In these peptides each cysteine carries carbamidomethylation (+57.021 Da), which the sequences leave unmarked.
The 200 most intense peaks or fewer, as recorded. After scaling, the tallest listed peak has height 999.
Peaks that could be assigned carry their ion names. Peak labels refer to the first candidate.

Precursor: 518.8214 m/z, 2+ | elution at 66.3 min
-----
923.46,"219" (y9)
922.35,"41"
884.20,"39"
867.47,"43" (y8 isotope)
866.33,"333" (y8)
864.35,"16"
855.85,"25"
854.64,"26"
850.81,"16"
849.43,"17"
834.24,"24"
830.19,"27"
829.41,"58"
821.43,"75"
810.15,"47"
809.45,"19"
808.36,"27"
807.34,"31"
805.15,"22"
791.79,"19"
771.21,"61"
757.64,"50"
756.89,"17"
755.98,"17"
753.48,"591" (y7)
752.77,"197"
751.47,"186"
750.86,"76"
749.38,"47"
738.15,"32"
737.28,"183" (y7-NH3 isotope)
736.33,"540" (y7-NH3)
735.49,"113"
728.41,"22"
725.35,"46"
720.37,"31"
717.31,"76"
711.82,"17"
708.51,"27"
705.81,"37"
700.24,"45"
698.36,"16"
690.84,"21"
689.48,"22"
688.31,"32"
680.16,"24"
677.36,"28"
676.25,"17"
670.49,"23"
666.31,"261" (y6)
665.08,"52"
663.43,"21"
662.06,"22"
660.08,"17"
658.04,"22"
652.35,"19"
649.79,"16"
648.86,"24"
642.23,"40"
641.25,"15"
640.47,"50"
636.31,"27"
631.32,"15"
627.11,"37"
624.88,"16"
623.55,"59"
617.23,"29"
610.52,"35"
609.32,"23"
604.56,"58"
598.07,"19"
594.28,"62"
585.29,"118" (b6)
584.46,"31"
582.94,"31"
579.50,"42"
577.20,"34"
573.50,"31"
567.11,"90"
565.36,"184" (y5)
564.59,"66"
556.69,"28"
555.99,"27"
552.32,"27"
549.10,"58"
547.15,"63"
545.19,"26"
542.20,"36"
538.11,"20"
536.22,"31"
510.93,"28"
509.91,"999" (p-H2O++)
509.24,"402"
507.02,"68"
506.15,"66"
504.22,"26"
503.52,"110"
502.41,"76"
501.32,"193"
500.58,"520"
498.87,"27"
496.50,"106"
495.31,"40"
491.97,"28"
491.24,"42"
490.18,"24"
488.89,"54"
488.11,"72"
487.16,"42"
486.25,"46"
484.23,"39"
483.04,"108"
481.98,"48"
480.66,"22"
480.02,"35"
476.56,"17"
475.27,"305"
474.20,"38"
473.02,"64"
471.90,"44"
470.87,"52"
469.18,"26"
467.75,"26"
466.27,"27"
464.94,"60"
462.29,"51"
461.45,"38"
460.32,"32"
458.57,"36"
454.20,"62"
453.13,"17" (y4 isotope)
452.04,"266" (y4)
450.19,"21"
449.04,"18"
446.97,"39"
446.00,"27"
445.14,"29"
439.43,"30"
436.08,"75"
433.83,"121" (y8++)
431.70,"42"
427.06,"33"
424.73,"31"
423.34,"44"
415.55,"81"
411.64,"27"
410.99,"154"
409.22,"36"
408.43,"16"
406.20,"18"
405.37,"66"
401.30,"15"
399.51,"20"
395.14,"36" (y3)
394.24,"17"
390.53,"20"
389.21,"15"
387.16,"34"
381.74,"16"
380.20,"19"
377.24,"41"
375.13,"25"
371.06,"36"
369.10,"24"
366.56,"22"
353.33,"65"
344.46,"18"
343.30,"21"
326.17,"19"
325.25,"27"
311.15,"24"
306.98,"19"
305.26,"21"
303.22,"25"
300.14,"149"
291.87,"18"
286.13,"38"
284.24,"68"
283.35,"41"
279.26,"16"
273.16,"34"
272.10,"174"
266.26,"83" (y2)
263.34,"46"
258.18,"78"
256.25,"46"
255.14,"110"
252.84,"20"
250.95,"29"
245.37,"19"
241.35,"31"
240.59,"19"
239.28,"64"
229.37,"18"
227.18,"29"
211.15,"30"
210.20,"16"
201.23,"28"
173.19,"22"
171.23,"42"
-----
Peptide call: LGLSTLGELK[Label:13C(6)]
Confidence: 99%
Elemental formula: C40[13C]6H83N11O15
Theoretical neutral mass: 1035.6271 Da
Mass error: +1.1 ppm
Intensity explained: 31%
Cleavages seen: 8 of 9
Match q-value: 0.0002
Source protein: Tumor protein D54 (Tpd52l2, Q9CYZ2)
Position in protein: 81-90
Neutral mass: 1035.628 Da
Order not fixed by the main ion series: L9-K10

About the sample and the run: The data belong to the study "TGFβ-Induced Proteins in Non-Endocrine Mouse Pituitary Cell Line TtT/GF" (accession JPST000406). Species of origin: Mus musculus. The study asks which proteins are induced by TGFβ in the mouse pituitary cell line TtT/GF, which has folliculostellate and pericyte-like properties. SILAC was used: vehicle-treated cells in light medium were mixed with heavy-labelled cells treated with TGFβ or with the TGFβ receptor I inhibitor SB431542, in three experiments, with fractionated samples measured twice. Experimental condition: strain: TtT/GF; material: cultured cells; silac mix: vehicle (light) and TGFβ (heavy); fraction: fraction 11. Proteolysis: trypsin. Mass spectrometer: LTQ Orbitrap. Fragments were measured at unit resolution, so match them within 0.5 m/z.